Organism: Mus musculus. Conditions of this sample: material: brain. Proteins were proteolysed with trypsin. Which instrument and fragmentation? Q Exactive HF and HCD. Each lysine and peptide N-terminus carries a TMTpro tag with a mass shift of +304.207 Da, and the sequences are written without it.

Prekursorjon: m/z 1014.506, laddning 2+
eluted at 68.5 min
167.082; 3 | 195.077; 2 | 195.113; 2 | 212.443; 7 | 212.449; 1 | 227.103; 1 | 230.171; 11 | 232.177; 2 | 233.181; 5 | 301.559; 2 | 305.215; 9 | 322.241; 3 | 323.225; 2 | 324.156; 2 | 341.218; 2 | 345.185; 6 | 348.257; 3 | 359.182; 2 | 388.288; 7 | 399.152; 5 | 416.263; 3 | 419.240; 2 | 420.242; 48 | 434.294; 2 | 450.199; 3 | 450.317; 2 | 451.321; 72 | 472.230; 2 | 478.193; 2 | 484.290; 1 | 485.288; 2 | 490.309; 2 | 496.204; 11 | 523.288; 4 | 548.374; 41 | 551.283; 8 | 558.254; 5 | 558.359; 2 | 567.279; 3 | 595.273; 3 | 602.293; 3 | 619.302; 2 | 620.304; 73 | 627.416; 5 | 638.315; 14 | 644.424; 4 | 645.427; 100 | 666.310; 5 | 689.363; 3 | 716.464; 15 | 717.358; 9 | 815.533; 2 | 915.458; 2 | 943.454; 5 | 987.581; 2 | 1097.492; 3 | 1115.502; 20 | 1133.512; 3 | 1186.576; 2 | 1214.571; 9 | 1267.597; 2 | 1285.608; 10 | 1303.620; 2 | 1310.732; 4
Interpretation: DMS(+79.97)PPEGDVAPPK
How sure: very high, 99%
Elemental formula: C73[13C]14H141N16[15N]4O30PS
Share of listed intensity explained: 78%
Source protein: Capping protein inhibiting regulator of actin like (Cracdl, E9Q3M9)
Taxon: Mus musculus
Residues the ladder does not order: P4-E6, G7-D8
Ion assignments: 645.427 [y3], 620.304 [b3-H3PO4], 451.321 [y1], 420.242 [b1], 548.374 [y2], 1115.502 [b8-H3PO4], 716.464 [y4], 496.204 [int. PPEGD], 1285.608 [b10-H3PO4], 717.358 [b4-H3PO4], 305.215 [tag ion], 1214.571 [b9-H3PO4], 551.283 [b2], 399.152 [int. PEGD], 943.454 [b6-H3PO4], 627.416 [y3-H2O], 1310.732 [y10], 523.288 [a2], 595.273 [int. PPEGDV], 324.156 [int. PPE], 815.533 [y5], 485.288 [y7-H2O 2+], 195.113 [int. PP], 987.581 [y7], 434.294 [y1-NH3], 227.103 [int. PE]